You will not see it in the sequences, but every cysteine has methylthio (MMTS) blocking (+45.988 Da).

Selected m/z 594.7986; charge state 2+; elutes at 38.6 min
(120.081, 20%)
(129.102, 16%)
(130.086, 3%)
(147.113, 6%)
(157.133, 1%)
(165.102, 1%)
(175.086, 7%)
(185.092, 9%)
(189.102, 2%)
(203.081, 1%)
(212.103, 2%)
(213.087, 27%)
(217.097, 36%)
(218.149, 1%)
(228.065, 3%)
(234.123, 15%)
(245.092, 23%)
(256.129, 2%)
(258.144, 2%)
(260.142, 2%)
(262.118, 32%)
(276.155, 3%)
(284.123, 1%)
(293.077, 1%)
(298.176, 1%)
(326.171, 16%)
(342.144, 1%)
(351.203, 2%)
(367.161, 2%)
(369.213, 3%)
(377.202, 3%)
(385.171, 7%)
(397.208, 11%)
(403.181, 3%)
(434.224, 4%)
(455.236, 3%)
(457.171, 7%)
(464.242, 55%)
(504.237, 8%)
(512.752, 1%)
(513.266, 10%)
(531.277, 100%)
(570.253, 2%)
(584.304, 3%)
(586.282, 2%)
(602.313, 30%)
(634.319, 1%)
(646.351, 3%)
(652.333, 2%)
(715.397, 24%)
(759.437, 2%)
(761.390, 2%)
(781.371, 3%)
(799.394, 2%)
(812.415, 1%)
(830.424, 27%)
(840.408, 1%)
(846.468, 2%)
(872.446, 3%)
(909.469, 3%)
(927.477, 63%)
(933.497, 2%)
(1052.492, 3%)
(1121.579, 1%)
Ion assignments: immonium F (120.081), y(1)-H2O (129.102), y(1)-NH3 (130.086), y(1) (147.113), internal PD-CO (185.092), internal NP (212.103), internal PD (213.087), a(2) (234.123), b(2)-NH3 (245.092), internal PGT (256.129), y(2)-H2O (258.144), b(2) (262.118), y(2) (276.155), internal PDL (326.171), b(3)-NH3 (342.144), y(3) (377.202), internal PGTE (385.171), internal PDLA (397.208), y(4) (434.224), y(9)-H2O++ (455.236), b(4)-NH3 (457.171), y(9)++ (464.242), y(10)-NH3++ (512.752), y(5)-H2O (513.266), y(5) (531.277), b(5)-NH3 (570.253), y(6)-H2O (584.304), p-NH3++ (586.282), y(6) (602.313), y(7) (715.397), y(8)-H2O (812.415), y(8) (830.424), y(9)-H2O (909.469), y(9) (927.477)
Ranking:
1) FNPDLAPGTEK, very high, 99%
Modified residues: none | Elemental formula: C53H81N13O18 | Precursor error: +0.3 ppm | Backbone bonds with an ion: 9 of 10 | Precursor neutral mass: 1187.583 Da

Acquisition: Proteolysis: trypsin. Fragmentation type: HCD.